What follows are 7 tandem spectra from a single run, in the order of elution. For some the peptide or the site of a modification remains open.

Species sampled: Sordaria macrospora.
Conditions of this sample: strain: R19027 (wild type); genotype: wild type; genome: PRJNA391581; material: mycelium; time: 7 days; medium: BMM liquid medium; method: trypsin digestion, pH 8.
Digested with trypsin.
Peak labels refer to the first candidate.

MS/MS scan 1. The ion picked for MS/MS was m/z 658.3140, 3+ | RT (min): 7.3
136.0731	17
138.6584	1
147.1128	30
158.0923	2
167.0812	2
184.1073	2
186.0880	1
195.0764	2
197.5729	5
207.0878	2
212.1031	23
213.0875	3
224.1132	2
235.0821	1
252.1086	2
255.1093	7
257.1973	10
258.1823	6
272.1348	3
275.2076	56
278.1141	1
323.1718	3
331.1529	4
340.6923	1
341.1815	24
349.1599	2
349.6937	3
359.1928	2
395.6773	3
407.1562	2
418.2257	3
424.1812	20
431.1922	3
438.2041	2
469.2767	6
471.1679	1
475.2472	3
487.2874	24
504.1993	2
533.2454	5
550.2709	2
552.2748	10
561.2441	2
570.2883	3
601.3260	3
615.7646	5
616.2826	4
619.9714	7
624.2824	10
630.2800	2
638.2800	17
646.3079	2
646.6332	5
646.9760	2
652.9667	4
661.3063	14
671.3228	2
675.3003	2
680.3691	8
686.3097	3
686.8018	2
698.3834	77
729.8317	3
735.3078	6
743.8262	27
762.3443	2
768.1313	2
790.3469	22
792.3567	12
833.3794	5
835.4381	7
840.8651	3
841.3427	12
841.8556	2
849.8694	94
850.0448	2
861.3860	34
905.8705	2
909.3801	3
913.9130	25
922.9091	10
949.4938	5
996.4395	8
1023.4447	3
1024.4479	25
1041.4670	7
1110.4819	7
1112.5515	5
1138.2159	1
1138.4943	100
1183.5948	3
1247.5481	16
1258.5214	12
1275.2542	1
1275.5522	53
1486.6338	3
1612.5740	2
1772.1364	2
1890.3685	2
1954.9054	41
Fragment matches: 1138.4943 is b9, 849.8694 is b14²⁺, 698.3834 is y6, 275.2076 is y2, 1275.5522 is b10, 861.3860 is b7, 147.1128 is y1, 743.8262 is b12²⁺, 1024.4479 is b8, 913.9130 is b15²⁺, 341.1815 is y6-NH3²⁺, 487.2874 is y4, 212.1031 is PN internal, 790.3469 is b6, 424.1812 is PNPD internal, 638.2800 is b10²⁺, 136.0731 is Y immonium, 1247.5481 is a10, 661.3063 is b5, 792.3567 is b13²⁺, 1258.5214 is b10-NH3, 841.3427 is b14-NH3²⁺, 257.1973 is y2-H2O, 552.2748 is PNPDK internal, 680.3691 is y6-H2O, 619.9714 is y15³⁺, 835.4381 is y7, 255.1093 is b2-NH3, 469.2767 is y4-H2O, 735.3078 is b12-NH3²⁺, 258.1823 is y2-NH3, 1112.5515 is y9, 533.2454 is b4, 949.4938 is y8, 331.1529 is b5²⁺, 840.8651 is b14-H2O²⁺, 395.6773 is b6²⁺, 1486.6338 is b12, 272.1348 is b2, 213.0875 is PD internal, 1183.5948 is y10, 601.3260 is y5, 349.6937 is y6²⁺, 431.1922 is b7²⁺, 418.2257 is y7²⁺, 475.2472 is y8²⁺, 561.2441 is b9-NH3²⁺, 686.8018 is b11²⁺, 224.1132 is NH-CO internal, 184.1073 is PN-CO internal, 252.1086 is NH internal, 349.1599 is NHP internal, 278.1141 is YN internal, 340.6923 is y6-H2O²⁺
Leading candidate: DRFNQEAYNHPNPDKK
How sure: 0.99
From protein: Polyketide synthase protein (SMACR_07685, A0A8S8ZY07)

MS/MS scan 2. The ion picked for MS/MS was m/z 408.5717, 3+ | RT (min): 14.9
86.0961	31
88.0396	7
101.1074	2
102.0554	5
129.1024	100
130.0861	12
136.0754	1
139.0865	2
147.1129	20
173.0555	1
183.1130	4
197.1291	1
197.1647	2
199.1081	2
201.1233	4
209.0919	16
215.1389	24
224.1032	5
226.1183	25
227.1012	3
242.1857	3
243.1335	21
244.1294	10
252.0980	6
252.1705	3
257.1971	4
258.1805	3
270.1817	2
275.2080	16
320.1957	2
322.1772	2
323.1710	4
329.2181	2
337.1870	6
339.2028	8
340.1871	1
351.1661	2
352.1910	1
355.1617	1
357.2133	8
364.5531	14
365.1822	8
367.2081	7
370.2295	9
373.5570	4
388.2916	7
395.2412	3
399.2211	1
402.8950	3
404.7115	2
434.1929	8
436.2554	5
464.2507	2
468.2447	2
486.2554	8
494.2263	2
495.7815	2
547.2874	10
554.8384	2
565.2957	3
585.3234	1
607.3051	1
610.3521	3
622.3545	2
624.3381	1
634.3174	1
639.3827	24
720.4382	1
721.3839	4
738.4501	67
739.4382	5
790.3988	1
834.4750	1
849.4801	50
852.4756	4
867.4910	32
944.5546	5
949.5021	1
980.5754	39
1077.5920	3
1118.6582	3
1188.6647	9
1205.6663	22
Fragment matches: 129.1024 is y1-H2O, 86.0961 is L/I immonium, 147.1129 is y1, 130.0861 is y1-NH3, 547.2874 is y9-NH3²⁺, 367.2081 is y6²⁺, 102.0554 is E immonium, 721.3839 is b6, 402.8950 is p-NH3³⁺, 1077.5920 is b9, 252.1705 is y4²⁺, 101.1074 is K immonium, 790.3988 is b7-H2O, 136.0754 is Y immonium, 834.4750 is y7
Leading candidate: LLYTTESLRK
How sure: 0.50
Could also be: another sequence or form (0.50)

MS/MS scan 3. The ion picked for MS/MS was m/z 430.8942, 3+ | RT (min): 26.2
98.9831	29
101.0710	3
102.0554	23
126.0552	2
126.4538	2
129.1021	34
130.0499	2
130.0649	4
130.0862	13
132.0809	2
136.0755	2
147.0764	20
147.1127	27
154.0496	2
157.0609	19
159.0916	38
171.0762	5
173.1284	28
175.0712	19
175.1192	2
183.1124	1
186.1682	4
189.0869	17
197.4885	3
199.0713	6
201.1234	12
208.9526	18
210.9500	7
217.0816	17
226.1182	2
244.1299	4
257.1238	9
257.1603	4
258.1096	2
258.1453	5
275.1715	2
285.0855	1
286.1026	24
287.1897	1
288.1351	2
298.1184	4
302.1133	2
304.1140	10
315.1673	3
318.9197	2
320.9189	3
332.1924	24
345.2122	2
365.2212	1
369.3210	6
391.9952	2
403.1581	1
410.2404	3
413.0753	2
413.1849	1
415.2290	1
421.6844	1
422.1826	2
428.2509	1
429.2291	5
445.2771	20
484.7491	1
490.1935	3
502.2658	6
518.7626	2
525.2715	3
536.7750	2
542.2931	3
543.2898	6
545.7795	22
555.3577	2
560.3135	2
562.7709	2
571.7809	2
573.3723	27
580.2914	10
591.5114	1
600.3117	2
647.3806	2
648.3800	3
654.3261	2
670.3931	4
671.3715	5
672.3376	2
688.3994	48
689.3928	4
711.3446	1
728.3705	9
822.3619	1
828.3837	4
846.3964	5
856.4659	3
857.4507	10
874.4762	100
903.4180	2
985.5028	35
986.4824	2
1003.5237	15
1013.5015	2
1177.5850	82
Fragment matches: 874.4762 is y7, 1177.5850 is y10, 688.3994 is y6, 159.0916 is W immonium, 985.5028 is y8-H2O, 129.1021 is y1-H2O, 173.1284 is a2, 573.3723 is y5, 147.1127 is y1, 286.1026 is SSE-H2O internal, 332.1924 is y3, 102.0554 is E immonium, 545.7795 is y9²⁺, 445.2771 is y4, 147.0764 is SS-CO internal, 175.0712 is SS internal, 157.0609 is SS-H2O internal, 189.0869 is SE-CO internal, 217.0816 is SE internal, 1003.5237 is y8, 130.0862 is y1-NH3, 201.1234 is b2, 857.4507 is y7-NH3, 304.1140 is SSE internal, 580.2914 is y10-H2O²⁺, 543.2898 is WDKL internal, 199.0713 is SE-H2O internal, 502.2658 is y8²⁺, 846.3964 is b7, 671.3715 is y6-NH3, 258.1453 is y2-NH3, 429.2291 is y7-NH3²⁺, 670.3931 is y6-H2O, 828.3837 is b7-H2O, 244.1299 is DK internal, 257.1603 is y2-H2O, 856.4659 is y7-H2O, 490.1935 is SSEW internal, 101.0710 is Q immonium, 315.1673 is y3-NH3, 302.1133 is WD internal, 275.1715 is y2, 536.7750 is y9-H2O²⁺, 428.2509 is y4-NH3, 287.1897 is y5²⁺, 183.1124 is b2-H2O, 403.1581 is SEW internal
Leading candidate: ISSEWDKLGQK
How sure: 0.99
From protein: Importin N-terminal domain-containing protein (SMACR_03497, A0A8S8ZF36)

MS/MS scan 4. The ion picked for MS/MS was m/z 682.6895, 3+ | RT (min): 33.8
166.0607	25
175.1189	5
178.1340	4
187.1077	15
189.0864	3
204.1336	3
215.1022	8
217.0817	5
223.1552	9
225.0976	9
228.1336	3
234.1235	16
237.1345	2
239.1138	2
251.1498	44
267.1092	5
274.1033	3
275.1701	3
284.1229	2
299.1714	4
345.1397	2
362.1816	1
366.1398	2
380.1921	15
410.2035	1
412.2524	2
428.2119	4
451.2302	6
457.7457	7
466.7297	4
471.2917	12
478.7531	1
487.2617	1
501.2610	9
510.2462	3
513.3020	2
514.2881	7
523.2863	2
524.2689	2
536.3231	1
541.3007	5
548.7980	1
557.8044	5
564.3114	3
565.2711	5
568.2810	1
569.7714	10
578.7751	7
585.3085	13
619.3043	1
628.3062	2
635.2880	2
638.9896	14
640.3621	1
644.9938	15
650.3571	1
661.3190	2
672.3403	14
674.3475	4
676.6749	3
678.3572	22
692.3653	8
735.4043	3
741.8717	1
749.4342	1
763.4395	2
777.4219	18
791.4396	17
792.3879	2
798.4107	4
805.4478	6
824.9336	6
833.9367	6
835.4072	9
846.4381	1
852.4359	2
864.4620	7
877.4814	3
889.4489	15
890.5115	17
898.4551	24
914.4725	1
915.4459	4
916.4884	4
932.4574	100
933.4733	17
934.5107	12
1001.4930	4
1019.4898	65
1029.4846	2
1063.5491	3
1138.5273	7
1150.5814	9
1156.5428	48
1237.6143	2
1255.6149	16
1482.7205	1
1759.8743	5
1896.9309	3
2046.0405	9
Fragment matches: 932.4574 is y8, 1019.4898 is y9, 1156.5428 is y10, 251.1498 is b2, 898.4551 is y16²⁺, 678.3572 is b6, 890.5115 is b8, 791.4396 is b7, 1255.6149 is y11, 380.1921 is b3, 889.4489 is y16-H2O²⁺, 644.9938 is y17³⁺, 672.3403 is y6, 585.3085 is y5, 569.7714 is y10-H2O²⁺, 835.4072 is y7, 225.0976 is HS internal, 223.1552 is a2, 2046.0405 is p, 1138.5273 is y10-H2O, 578.7751 is y10²⁺, 514.2881 is b9²⁺, 833.9367 is y15²⁺, 451.2302 is b4, 824.9336 is y15-H2O²⁺, 557.8044 is b10²⁺, 175.1189 is y1, 267.1092 is HE internal, 428.2119 is EALN internal, 1001.4930 is y9-H2O, 466.7297 is y8²⁺, 299.1714 is ALN internal, 798.4107 is y14²⁺, 228.1336 is LN internal, 676.6749 is p-H2O³⁺, 564.3114 is b5, 510.2462 is y9²⁺, 237.1345 is VH internal, 412.2524 is ALNI internal, 1237.6143 is y11-H2O, 239.1138 is HE-CO internal, 628.3062 is y11²⁺, 661.3190 is b6-NH3, 763.4395 is a7, 741.8717 is y13²⁺, 362.1816 is b3-H2O, 650.3571 is a6, 619.3043 is y11-H2O²⁺, 548.7980 is b10-H2O²⁺, 1482.7205 is y13, 568.2810 is y5-NH3
Leading candidate: IHEALNIVHSPYSPNQAR
How sure: 0.99
From protein: Importin N-terminal domain-containing protein (SMACR_03497, A0A8S8ZF36)

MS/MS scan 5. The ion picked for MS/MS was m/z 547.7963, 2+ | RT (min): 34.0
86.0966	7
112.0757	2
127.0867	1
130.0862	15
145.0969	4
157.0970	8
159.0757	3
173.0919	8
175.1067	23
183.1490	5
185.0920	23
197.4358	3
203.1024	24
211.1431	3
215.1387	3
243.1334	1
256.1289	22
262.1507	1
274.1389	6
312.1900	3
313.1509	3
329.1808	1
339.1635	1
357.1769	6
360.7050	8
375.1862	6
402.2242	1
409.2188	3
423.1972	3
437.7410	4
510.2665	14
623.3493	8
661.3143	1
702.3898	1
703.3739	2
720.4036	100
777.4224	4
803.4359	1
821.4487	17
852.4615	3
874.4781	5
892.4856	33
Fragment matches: 720.4036 is y6, 892.4856 is y8, 203.1024 is b2, 175.1067 is a2, 185.0920 is b2-H2O, 256.1289 is b3-H2O, 821.4487 is y7, 510.2665 is y4, 623.3493 is y5, 173.0919 is TA internal, 360.7050 is y6²⁺, 86.0966 is L/I immonium, 274.1389 is b3, 357.1769 is b4-H2O, 375.1862 is b4, 874.4781 is y8-H2O, 183.1490 is PI-CO internal, 437.7410 is y8-H2O²⁺, 145.0969 is TA-CO internal, 312.1900 is TPI internal, 211.1431 is PI internal, 215.1387 is IT internal, 409.2188 is y3, 703.3739 is y6-NH3, 702.3898 is y6-H2O, 262.1507 is y2, 803.4359 is y7-H2O, 402.2242 is y7-H2O²⁺
Leading candidate: TTATPITFSR
How sure: 0.99
From protein: alpha-glucosidase (SMACR_08406, A0A8S8ZKS2)

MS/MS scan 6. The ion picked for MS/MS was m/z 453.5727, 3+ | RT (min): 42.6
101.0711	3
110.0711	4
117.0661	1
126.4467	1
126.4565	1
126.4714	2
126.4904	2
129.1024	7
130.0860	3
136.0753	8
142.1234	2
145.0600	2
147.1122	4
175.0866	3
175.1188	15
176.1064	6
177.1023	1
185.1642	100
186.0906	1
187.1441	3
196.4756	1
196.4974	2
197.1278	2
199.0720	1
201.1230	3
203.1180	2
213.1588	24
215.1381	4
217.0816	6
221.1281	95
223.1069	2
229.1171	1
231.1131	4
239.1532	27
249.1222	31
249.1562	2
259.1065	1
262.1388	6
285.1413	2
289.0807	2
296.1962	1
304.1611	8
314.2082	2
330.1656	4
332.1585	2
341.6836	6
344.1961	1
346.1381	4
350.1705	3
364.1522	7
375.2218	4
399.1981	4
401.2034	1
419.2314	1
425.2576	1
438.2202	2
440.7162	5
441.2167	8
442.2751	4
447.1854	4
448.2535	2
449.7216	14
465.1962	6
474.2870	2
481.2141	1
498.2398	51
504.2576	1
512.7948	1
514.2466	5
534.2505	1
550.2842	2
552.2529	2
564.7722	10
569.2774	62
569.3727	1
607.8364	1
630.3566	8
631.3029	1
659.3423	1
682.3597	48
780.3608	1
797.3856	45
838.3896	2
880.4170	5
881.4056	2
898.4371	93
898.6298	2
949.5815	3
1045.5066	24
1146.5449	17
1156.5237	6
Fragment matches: 185.1642 is a2, 221.1281 is TF-CO internal, 898.4371 is y8, 569.2774 is y5, 498.2398 is y4, 682.3597 is y6, 797.3856 is y7, 249.1222 is TF internal, 1045.5066 is y9, 213.1588 is b2, 1146.5449 is y10, 175.1188 is y1, 449.7216 is y8²⁺, 564.7722 is y10-H2O²⁺, 441.2167 is y3, 304.1611 is y2, 364.1522 is FTD internal, 465.1962 is TFTD internal, 341.6836 is y6²⁺, 217.0816 is TD internal, 880.4170 is y8-H2O, 440.7162 is y8-H2O²⁺, 514.2466 is y9-H2O²⁺, 110.0711 is H immonium, 330.1656 is TDL internal, 399.1981 is y7²⁺, 215.1381 is IT internal, 231.1131 is TF-H2O internal, 346.1381 is FTD-H2O internal, 201.1230 is DL-CO internal, 187.1441 is IT-CO internal, 350.1705 is TFT internal, 285.1413 is y5²⁺, 552.2529 is y5-NH3, 314.2082 is b3, 197.1278 is IT-H2O internal, 332.1585 is TFT-H2O internal, 881.4056 is y8-NH3, 780.3608 is y7-NH3, 401.2034 is TDLA internal, 659.3423 is b6-H2O, 481.2141 is y4-NH3, 199.0720 is TD-H2O internal, 296.1962 is b3-H2O, 229.1171 is DL internal
Leading candidate: VITFTDLAGHER
How sure: 0.99
From protein: Tr-type G domain-containing protein (SMACR_07872, A0A8S8ZCQ3)

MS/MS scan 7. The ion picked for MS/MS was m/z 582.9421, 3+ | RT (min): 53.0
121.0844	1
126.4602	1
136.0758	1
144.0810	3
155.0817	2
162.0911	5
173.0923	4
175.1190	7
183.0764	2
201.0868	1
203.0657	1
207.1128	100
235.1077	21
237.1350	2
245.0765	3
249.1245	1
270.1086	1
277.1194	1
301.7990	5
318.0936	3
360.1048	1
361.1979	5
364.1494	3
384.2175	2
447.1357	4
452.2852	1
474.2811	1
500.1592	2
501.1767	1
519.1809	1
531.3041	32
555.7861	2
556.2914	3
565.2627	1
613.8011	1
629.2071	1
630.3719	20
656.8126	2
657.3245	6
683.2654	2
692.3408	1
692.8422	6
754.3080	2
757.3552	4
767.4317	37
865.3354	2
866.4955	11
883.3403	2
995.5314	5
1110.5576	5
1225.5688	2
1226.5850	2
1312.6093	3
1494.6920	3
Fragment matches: 207.1128 is a2, 767.4317 is y6, 531.3041 is y4, 235.1077 is b2, 630.3719 is y5, 866.4955 is y7, 175.1190 is y1, 1110.5576 is y9, 995.5314 is y8, 361.1979 is y2, 447.1357 is SDDE internal, 173.0923 is EA-CO internal, 318.0936 is SDD internal, 245.0765 is DE internal, 364.1494 is b3, 1312.6093 is y11, 1494.6920 is y13-H2O, 237.1350 is VH internal, 656.8126 is y11²⁺, 384.2175 is y6²⁺, 183.0764 is EA-H2O internal, 555.7861 is y9²⁺, 203.0657 is SD internal, 201.0868 is EA internal, 360.1048 is DDE internal, 249.1245 is FE-CO internal, 474.2811 is y3, 277.1194 is FE internal, 692.3408 is y12²⁺
Leading candidate: SFEASDDEVHVGLWR
How sure: 0.99
From protein: GB1/RHD3-type G domain-containing protein (SEY1, A0A8S8ZF01)